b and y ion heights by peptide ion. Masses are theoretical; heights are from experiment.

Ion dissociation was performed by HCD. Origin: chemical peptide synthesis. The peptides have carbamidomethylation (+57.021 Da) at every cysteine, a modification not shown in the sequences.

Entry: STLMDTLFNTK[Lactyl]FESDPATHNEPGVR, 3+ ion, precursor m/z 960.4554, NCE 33
175.119(13) <y1+>
189.087(12) <b2+>
302.171(26) <b3+>
331.209(1) <y3+>
404.707(1) <y7++>
428.262(43) <y4+>
433.212(4) <b4+>
455.230(2) <y8++>
490.749(1) <y9++>
539.275(18) <y10++>
548.238(3) <b5+>
557.304(6) <y5+>
640.305(3) <y12++>
649.286(4) <b6+>
671.347(17) <y6+>
704.826(3) <y13++>
762.370(1) <b7+>
778.360(8) <y14++>
808.406(21) <y7+>
878.418(6) <y15++>
909.439(14) <b8+>
909.454(14) <y8+>
928.942(9) <y16++>
980.491(4) <y9+>
985.956(10) <b17++>
985.964(10) <y17++>
1023.482(2) <b9+>
1059.498(20) <y18++>
1077.544(100) <y10+>
1116.040(8) <y19++>
1166.564(4) <y20++>
1192.571(12) <y11+>
1224.077(7) <y21++>
1279.603(21) <y12+>
1289.598(4) <y22++>
1408.645(17) <y13+>
1555.714(22) <y14+>
1755.830(5) <y15+>
1856.877(2) <y16+>

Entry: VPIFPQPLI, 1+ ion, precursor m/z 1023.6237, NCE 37
132.102(1) <y1+>
197.128(70) <b2+>
245.186(31) <y2+>
310.213(35) <b3+>
342.239(100) <y3+>
457.281(37) <b4+>
470.297(3) <y4+>
554.334(4) <b5+>
567.350(7) <y5+>
682.392(4) <b6+>
714.419(3) <y6+>

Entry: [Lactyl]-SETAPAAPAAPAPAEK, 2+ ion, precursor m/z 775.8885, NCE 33
147.113(3) <y1+>
160.060(5) <b1+>
276.155(4) <y2+>
289.103(16) <b2+>
347.193(2) <y3+>
390.151(25) <b3+>
426.235(16) <y9++>
444.245(57) <y4+>
461.188(10) <b4+>
461.753(2) <y10++>
515.282(5) <y5+>
545.798(7) <y12++>
558.241(2) <b5+>
612.335(72) <y6+>
683.372(20) <y7+>
754.409(6) <y8+>
851.462(100) <y9+>
922.499(19) <y10+>
993.536(8) <y11+>
1090.589(88) <y12+>
1161.626(2) <y13+>